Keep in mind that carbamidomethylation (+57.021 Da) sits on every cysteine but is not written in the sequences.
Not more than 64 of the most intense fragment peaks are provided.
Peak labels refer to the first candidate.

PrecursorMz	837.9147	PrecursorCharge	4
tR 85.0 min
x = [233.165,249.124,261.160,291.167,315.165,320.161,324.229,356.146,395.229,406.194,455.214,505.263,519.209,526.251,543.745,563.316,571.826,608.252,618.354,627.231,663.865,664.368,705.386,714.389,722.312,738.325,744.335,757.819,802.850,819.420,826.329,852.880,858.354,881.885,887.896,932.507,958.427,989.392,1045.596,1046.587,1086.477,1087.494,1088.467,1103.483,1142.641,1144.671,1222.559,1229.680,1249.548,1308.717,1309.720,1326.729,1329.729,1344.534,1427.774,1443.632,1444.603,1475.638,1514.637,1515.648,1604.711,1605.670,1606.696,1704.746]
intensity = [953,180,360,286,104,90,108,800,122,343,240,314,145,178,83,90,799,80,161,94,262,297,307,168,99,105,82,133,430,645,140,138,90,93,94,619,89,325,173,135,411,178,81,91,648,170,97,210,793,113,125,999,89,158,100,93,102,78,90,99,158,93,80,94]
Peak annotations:
y3 +SGK 291.167
y4 +D 406.194
y5 +V 505.263
y6 +L 618.354
y7 +S 705.386
y8 +N 819.420
y9 +L 932.507
y10 +L 1045.596
y11 +P 1142.641
y11(2+) 571.826
y12 +S 1229.680
y13 +P 1326.729
y13(2+) 663.865
y14 +T 1427.774
y14(2+) 714.389
b2 +FI 261.160
b8 958.427
b9 +Q 1086.477
b9(2+) 543.745
b10 +Y 1249.548
b12 +PE 1475.638
b12(2+) 738.325
b13 +E 1604.711
b13(2+) 802.850
b15(2+) +VA 887.896
y11-17(2+) 563.316
y13-18 1308.717
y13-17 1309.720
a2 233.165
int(FT) 249.124
int(LNS) 315.165
int(AFT) 320.161
int(PLL) 324.229
int(PEE) 356.146
int(PSPL) 395.229
int(PEEV) 455.214
int(YPEE) 519.209
int(PEEVA) 526.251
y13(2+) iso1 664.368
Proposed peptide: FIMDGWHAQYPEEVAFTPSPLLNSLVDSGK
Probability correct: 0.99
PTMs: none
Chemical formula: C154H226N36O46S
Monoisotopic mass: 3347.6173 Da
Precursor mass error: +3.7 ppm
Matched intensity: 81%
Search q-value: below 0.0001
Residues whose order the peaks leave open: F1-I2, M3-A8, P11-E12, V14-A15, S28-K30

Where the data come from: Digestion: trypsin. The fragmentation method was HCD.